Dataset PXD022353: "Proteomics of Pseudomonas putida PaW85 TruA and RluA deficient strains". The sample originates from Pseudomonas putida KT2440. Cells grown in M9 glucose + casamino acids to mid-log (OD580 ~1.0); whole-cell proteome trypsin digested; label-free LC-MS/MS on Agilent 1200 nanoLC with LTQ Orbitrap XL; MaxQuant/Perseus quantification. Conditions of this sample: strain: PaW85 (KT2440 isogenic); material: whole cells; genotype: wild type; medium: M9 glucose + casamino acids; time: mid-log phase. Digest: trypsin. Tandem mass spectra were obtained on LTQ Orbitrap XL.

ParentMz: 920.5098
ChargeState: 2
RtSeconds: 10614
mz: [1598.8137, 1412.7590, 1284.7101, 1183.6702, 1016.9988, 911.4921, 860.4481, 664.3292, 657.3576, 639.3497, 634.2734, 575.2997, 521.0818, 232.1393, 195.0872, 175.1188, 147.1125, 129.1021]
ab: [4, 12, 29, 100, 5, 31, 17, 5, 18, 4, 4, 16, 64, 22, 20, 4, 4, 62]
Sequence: KLDAQTPLLLITADDGR [very high]
Mods: none
Elemental formula: C80H138N22O27
Mass error: -2.8 ppm
Protein: Rubredoxin-NAD(+) reductase (alkT, Q88C69)
Organism: Pseudomonas putida
Neutral mass: 1839.005 Da
Labelled peaks: 175.1188 [y1], 232.1393 [y2], 634.2734 [y6], 860.4481 [y8], 1183.6702 [y11], 1284.7101 [y12], 1412.7590 [y13], 1598.8137 [y15], 657.3576 [b6], 639.3497 [b6-H2O], 911.4921 [prec-H2O++]